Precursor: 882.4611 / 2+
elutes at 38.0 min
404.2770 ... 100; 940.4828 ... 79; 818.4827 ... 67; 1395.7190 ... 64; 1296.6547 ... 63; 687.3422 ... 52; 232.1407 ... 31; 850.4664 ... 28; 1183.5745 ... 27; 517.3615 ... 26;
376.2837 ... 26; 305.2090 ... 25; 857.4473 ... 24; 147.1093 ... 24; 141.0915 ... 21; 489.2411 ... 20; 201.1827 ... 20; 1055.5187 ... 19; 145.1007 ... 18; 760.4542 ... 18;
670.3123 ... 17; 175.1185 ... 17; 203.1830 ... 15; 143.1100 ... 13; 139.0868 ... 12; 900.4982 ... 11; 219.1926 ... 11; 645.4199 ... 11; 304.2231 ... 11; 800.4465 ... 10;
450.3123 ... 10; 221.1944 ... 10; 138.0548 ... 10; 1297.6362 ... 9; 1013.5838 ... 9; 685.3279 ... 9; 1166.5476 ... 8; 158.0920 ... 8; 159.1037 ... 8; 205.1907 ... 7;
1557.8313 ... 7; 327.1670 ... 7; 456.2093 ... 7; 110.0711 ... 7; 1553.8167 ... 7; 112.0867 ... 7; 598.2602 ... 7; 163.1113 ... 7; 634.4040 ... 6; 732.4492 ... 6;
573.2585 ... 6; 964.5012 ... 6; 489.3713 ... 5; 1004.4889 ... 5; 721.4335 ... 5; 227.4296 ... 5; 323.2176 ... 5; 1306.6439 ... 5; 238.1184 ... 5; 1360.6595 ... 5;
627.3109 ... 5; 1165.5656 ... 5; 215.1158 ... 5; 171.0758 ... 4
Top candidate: [iTRAQ8plex]-VLQDM[Oxidation]GLPTGAEGR (99%)
Mass error: -6.5 ppm
Share of listed intensity explained: 54%
Bonds covered: 10 of 13
Residues whose order the peaks leave open: P8-T9, G10-E12
Matched peaks: imm(R-NH3) = 112.0867; y1-NH3 = 158.0920; y1 = 175.1185; y2-NH3 = 215.1158; y2 = 232.1407; internal PTGA = 327.1670; a1 = 376.2837; b1 = 404.2770; internal PTGAE = 456.2093; y5 = 489.2411; a2 = 489.3713; b2 = 517.3615; y6-NH3 = 573.2585; b3 = 645.4199; y7-NH3 = 670.3123; y7 = 687.3422; b4 = 760.4542; precursor-CH4SO++ = 850.4664; y9 = 857.4473; y10-CH4SO = 940.4828; b6 = 964.5012; y10 = 1004.4889; y12-CH4SO = 1183.5745; y13-CH4SO = 1296.6547; y13 = 1360.6595

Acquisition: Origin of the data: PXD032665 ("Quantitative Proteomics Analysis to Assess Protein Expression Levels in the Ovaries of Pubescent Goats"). The biological source of the sample is Capra hircus. Sample details: strain: Anhui white goat; material: ovary; itraq mix: prepubertal and pubertal ovaries. The digest was prepared with trypsin. Acquisition instrument: Q Exactive HF.